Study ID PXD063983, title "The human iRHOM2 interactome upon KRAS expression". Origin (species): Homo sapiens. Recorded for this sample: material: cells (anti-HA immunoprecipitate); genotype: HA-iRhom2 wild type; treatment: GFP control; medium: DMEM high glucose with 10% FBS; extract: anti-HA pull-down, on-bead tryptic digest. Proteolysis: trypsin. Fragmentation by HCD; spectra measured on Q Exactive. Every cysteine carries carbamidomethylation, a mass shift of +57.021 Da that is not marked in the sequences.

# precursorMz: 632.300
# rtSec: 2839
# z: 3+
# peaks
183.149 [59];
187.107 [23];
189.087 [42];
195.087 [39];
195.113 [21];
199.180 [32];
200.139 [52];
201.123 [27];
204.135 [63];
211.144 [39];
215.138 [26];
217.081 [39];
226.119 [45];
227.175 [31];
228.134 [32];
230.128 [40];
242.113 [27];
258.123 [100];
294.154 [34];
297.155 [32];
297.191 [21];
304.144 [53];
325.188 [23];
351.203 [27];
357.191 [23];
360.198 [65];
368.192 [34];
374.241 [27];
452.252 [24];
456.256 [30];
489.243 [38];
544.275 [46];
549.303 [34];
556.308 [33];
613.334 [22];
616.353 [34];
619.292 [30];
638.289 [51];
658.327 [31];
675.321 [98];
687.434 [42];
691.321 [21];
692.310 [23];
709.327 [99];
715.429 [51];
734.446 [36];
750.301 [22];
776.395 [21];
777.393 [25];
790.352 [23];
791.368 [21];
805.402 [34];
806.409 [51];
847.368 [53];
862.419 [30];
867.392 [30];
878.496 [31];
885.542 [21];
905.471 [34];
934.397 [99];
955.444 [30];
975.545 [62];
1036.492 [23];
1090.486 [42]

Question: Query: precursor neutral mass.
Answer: A neutral mass of 1893.878 Da follows from (m/z − 1.00728) × 3.

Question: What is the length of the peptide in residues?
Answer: It has 17 residues.

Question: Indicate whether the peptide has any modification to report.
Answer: Yes (oxidation on W6).

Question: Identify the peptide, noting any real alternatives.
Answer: KGAAQW(ox)FGVSGDWEGQR
How sure: 90%

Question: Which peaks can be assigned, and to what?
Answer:
934.397 y8
675.321 y5
360.198 y3
847.368 y7
544.275 b11-H2O++
1090.486 y10
489.243 y4
805.402 b7
658.327 b6
862.419 b8
456.256 b5
619.292 y11++
790.352 y6